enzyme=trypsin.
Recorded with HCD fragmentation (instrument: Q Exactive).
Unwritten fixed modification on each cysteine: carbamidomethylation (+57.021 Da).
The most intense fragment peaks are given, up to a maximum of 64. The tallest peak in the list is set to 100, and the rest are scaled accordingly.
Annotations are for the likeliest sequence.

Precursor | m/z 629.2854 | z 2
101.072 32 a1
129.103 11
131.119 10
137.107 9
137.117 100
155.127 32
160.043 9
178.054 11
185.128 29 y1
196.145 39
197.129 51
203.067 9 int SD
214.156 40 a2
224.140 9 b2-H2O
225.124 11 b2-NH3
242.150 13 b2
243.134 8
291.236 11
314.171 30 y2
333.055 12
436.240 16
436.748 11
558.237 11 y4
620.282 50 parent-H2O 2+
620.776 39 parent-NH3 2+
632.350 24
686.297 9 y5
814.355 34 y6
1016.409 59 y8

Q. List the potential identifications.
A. QLSDQQDEER[+10.0083]
Reliability: near certain

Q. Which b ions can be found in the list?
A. b2.

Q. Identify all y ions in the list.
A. y1, y2, y4, y5, y6 and y8.

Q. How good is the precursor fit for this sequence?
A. The m/z should be 629.2827 in theory, so the error is +4.3 ppm.

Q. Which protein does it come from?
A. EH domain-binding protein 1 (EHBP1, Q8NDI1, Homo sapiens), residues 852 to 861.